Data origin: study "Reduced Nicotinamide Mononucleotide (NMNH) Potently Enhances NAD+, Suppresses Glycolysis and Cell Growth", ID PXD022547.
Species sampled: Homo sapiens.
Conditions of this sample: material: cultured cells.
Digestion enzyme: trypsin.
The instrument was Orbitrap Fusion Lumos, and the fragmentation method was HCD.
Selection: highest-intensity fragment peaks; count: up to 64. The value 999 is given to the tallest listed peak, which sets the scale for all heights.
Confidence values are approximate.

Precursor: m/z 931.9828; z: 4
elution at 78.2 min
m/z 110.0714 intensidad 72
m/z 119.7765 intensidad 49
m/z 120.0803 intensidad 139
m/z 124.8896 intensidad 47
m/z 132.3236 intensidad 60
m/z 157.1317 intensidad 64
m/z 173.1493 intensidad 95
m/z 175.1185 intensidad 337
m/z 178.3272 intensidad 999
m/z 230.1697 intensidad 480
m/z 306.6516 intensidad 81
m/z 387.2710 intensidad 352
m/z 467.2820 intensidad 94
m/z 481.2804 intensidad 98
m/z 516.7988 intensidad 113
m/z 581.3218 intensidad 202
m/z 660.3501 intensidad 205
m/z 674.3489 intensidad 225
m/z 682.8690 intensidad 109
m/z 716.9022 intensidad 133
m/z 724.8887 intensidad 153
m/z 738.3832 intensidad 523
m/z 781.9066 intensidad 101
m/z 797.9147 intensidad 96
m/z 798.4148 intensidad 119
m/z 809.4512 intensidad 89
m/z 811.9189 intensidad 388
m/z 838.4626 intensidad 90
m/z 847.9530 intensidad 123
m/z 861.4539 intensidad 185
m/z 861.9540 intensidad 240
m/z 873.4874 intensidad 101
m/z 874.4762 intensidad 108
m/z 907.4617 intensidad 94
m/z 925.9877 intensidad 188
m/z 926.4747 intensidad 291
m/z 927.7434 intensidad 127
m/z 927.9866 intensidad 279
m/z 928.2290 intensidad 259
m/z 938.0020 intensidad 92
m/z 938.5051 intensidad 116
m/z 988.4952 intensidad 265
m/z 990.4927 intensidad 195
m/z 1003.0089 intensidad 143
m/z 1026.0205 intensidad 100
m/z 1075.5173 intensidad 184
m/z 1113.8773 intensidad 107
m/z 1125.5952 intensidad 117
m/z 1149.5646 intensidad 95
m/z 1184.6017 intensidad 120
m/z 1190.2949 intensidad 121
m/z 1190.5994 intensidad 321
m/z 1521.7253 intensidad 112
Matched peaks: y1 +R 175.1185 | y3 +VL 387.2710 | y8 988.4952 | y9 +S 1075.5173 | y10++ +K(+229.16) 716.9022 | y13++ +ALE 873.4874 | y14++ +E 938.0020 | y17++ +FVE 1125.5952 | b4++ 481.2804 | b5++ +A 516.7988 | b6++ +E 581.3218 | b8++ +GE 674.3489 | b9++ +Q 738.3832 | b10++ +F 811.9189 | b11++ +V 861.4539 | b12++ +E 925.9877 | b13++ +E 990.4927 | b14++ +A 1026.0205 | prec-NH3++++ 927.7434 | Imm-F 120.0803 | intact tag 230.1697 | b11++ M+1 861.9540 | prec-NH3++++ M+1 927.9866 | prec-NH3++++ M+2 928.2290 | y14++ M+1 938.5051
Likeliest peptide: (+229.16)-MNK(+229.16)EAEGEQFVEEALEK(+229.16)SPC(+57.02)QTDVLR [0.99]
Modifications: a TMT 6/10/11-plex tag on the N-terminus, a TMT 6/10/11-plex tag on K3, a TMT 6/10/11-plex tag on K17 and carbamidomethylation on C20
Chemical formula: C151[13C]12H265N38[15N]3O53S2
Calculated monoisotopic mass: 3723.9056 Da
Backbone bonds with an ion: 15 of 25
Source protein: Interferon-induced protein with tetratricopeptide repeats 3 (IFIT3, O14879)
Protein positions: 220-245
Protein's organism: Homo sapiens
Residues the ladder does not order: M1-E4, G7-E8, L15-E16, P19-D23, V24-L25